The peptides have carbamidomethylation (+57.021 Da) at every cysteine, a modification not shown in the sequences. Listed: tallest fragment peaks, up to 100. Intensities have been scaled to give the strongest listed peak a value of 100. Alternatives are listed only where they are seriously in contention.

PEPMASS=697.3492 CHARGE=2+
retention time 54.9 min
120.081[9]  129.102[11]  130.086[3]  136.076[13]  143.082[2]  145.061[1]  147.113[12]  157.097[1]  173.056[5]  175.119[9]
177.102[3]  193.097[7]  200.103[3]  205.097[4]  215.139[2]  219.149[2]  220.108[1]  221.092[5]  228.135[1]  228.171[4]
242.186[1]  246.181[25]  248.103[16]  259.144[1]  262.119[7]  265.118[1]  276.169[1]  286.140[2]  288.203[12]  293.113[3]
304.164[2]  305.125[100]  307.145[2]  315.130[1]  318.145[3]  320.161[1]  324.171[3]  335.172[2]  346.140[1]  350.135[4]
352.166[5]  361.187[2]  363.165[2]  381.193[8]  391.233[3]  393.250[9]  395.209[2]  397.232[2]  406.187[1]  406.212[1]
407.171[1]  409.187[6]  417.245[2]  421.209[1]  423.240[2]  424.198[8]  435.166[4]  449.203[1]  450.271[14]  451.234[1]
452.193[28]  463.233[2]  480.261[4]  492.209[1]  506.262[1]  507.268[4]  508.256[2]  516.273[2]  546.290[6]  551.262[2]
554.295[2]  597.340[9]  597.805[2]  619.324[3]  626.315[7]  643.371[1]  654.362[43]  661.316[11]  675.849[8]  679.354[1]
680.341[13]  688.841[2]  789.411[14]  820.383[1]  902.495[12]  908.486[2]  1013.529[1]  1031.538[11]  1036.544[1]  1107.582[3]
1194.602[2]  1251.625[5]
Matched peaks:
175.12: y1 +R
304.16: y2 +E
417.25: y3 +I
546.29: y4 +E
661.32: y5 +D
789.41: y6 +K
395.21: y6^2
902.50: y7 +L
1031.54: y8 +E
516.27: y8^2
1194.60: y9 +Y
597.81: y9^2
1251.63: y10 +G
626.32: y10^2
143.08: b1 +[Carbamyl]-V
200.10: b2 +G
363.17: b3 +Y
492.21: b4 +E
1013.53: y8-H2O
507.27: y8-H2O^2
335.17: a3
688.84: parent-NH3^2
350.14: internal GYE
136.08: Y immonium
Best candidate: [Carbamyl]-VGYELKDEIER (prob. 99%)
Modified residues: carbamylation on the N-terminus; Monoisotopic mass: 1392.6885 Da; Precursor mass error: -3.3 ppm; Bond coverage: 10 of 10; From protein: U4/U6 small nuclear ribonucleoprotein Prp31 (PRPF31, Q8WWY3); Species: Homo sapiens; Precursor neutral mass: 1392.684 Da; Residues whose order the peaks leave open: none

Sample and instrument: Material from Homo sapiens was analysed. Sample conditions: clinical group: histologically normal; time: adult; material: CD4+ T cells; extract: basic reversed-phase peptide fractionation; method: basic reversed-phase fractionation, LTQ Orbitrap Elite; fraction: 24. Protein digestion was performed with trypsin. The technique used to fragment the peptides was HCD.